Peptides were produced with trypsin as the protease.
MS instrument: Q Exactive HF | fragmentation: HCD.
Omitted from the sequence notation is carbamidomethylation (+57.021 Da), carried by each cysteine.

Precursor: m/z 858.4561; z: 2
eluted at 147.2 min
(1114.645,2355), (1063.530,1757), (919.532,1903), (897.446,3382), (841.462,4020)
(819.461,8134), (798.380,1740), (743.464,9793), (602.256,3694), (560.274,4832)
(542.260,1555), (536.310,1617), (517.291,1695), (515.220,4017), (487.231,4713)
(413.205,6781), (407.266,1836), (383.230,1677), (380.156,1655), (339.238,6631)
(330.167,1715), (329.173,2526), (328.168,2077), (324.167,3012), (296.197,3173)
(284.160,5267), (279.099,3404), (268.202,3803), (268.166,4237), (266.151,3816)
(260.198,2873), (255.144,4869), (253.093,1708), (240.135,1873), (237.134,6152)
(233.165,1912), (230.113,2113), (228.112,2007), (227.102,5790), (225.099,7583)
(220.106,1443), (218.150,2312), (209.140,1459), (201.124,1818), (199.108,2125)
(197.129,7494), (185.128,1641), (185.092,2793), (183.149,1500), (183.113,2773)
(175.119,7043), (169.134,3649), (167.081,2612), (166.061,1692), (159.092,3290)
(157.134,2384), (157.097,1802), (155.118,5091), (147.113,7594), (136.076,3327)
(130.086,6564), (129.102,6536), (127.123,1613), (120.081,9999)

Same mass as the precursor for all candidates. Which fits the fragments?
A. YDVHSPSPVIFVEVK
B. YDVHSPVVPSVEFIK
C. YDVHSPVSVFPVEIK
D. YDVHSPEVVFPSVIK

Candidate B.

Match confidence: high
Assignments:
- imm(F), 120.081
- y(1)-H2O, 129.102
- y(1)-NH3, 130.086
- imm(Y), 136.076
- y(1), 147.113
- y(2), 260.198
- internal SPV-H2O, 266.151
- b(2), 279.099
- internal SPV, 284.160
- internal PVV, 296.197
- internal VHS, 324.167
- internal SPVV, 383.230
- y(3), 407.266
- internal PSVE, 413.205
- a(4), 487.231
- b(4), 515.220
- y(4), 536.310
- internal PSVEF, 560.274
- b(5), 602.256
- b(7), 798.380
- y(7), 819.461
- b(8), 897.446
- b(10)-H2O, 1063.530
- y(10), 1114.645